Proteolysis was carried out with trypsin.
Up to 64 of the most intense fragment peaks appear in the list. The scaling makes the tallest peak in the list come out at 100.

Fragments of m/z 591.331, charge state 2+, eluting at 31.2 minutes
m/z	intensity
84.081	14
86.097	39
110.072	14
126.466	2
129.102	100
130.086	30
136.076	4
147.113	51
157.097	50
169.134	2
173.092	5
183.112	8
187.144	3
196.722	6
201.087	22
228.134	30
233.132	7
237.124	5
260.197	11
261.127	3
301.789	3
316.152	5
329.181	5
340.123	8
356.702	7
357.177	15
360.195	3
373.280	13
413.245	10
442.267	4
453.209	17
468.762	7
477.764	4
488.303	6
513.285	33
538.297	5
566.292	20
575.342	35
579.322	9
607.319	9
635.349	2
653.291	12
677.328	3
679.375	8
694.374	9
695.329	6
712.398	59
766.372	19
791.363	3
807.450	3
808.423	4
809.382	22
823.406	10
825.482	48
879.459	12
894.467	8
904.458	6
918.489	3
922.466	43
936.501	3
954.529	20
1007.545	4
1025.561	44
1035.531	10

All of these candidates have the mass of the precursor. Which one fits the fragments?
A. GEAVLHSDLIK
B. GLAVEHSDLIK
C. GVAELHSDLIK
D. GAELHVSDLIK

Selected: C, GVAELHSDLIK. b and y ions matched in the spectrum: 14 for A, 11 for B, 19 for C and 9 for D.

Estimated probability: 0.99
Annotated peaks:
y1	147.11
y2	260.20
y3	373.28
y4	488.30
y5	575.34
y6	712.40
y6²⁺	356.70
y7	825.48
y7²⁺	413.25
y8	954.53
y8²⁺	477.76
y9	1025.56
y9²⁺	513.29
b2	157.10
b3	228.13
b4	357.18
b6	607.32
b8	809.38
b9	922.47
y1-NH3	130.09
y8-H2O²⁺	468.76
y9-H2O	1007.55
b8-H2O	791.36
b9-H2O	904.46
a2	129.10
a4	329.18
a6	579.32
a9	894.47
AE-CO internal	173.09
AE internal	201.09
SDL internal	316.15
HSD internal	340.12
LHSD internal	453.21
K-NH3 immonium	84.08
L/I immonium	86.10
H immonium	110.07